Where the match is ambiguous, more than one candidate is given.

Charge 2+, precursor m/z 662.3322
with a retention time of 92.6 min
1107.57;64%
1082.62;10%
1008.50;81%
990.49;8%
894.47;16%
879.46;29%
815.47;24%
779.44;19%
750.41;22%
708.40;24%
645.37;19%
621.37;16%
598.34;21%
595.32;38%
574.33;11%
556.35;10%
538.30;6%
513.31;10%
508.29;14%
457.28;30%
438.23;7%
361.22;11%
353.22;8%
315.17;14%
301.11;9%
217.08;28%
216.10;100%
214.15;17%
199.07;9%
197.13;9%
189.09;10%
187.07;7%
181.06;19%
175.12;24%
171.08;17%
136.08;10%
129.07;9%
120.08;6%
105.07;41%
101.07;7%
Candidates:
1. TDVNDALGYVTR, 0.99
Modified residues: none; Theoretical neutral mass: 1322.6466 Da; Share of listed intensity explained: 42%; Protein match: Collagen alpha-1(VI) chain (COL6A1, P12109); Location: 914-925; Termini: one end was not made by the enzyme; Order not shown by the fragments: T1-D2, Y9-T11
Annotated peaks: {"1008.50": "y9+", "1107.57": "y10+", "595.32": "y5+", "217.08": "b2+", "708.40": "y6+", "175.12": "y1+", "779.44": "y7+", "894.47": "y8+", "136.08": "immonium Y", "189.09": "a2+", "301.11": "internal-NDA", "199.07": "b2-H2O+", "187.07": "internal-DA", "538.30": "y4+"}
Likely co-fragmented peptide: SQVEEELFSVR, 2+, precursor 661.83. Ions: b2+ 216.10, b3+ 315.17, y3+ 361.22, y4+ 508.29, y5+ 621.37, y6+ 750.41, y7+ 879.46

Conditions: The sample was obtained from Homo sapiens. Experimental condition: material: tumor tissue; clinical group: papillary craniopharyngioma. Enzyme used for proteolysis: trypsin. Instrument = Q Exactive Plus; fragmentation = HCD.